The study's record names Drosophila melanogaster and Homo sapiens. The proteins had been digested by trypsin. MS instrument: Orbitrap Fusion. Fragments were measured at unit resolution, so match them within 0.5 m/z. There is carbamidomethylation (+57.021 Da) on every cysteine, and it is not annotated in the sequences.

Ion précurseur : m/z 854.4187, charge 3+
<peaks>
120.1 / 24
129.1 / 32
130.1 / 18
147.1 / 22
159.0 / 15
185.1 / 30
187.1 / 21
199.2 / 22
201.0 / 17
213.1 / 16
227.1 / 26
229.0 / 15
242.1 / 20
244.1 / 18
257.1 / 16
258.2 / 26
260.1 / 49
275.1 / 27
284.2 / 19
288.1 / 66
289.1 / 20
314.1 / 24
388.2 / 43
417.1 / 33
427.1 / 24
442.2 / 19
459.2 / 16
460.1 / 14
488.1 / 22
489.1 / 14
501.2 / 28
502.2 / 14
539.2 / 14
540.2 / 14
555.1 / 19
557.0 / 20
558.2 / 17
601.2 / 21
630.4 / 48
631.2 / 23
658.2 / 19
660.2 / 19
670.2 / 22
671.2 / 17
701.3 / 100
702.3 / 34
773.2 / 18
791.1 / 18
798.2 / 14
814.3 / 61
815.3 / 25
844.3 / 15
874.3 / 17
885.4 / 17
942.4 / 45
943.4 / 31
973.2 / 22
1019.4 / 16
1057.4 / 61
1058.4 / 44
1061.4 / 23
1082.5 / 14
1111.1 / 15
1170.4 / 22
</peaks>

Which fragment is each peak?
147.1 [y1]; 275.1 [y2]; 388.2 [y3]; 501.2 [y4]; 630.4 [y5]; 701.3 [y6]; 814.3 [y7]; 885.4 [y8]; 942.4 [y9]; 1057.4 [y10]; 1170.4 [y11]; 288.1 [b2]; 417.1 [b3]; 488.1 [b4]; 601.2 [b5]; 844.3 [b7]; 874.3 [b16^2+]; 260.1 [a2]; 159.0 [Imm-W]; 631.2 [y5 13C]; 702.3 [y6 13C]; 815.3 [y7 13C]; 943.4 [y9 13C]; 1058.4 [y10 13C]

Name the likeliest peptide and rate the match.
TWEAIKDDEDGMLDGAIAEIIQK - 99%

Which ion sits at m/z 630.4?
You are looking at y5 at m/z 630.4, which corresponds to the last 5 residues (EIIQK), charge 1+.

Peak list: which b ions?
b2, b3, b4, b5, b7 and b16.

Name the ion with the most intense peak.
m/z: 701.3 | Ion: y6 | Description: the last 6 residues (AEIIQK), charge 1+

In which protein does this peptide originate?
General transcription factor IIH subunit (Ssl1, Q9VNP8, Drosophila melanogaster), residues 21 to 43.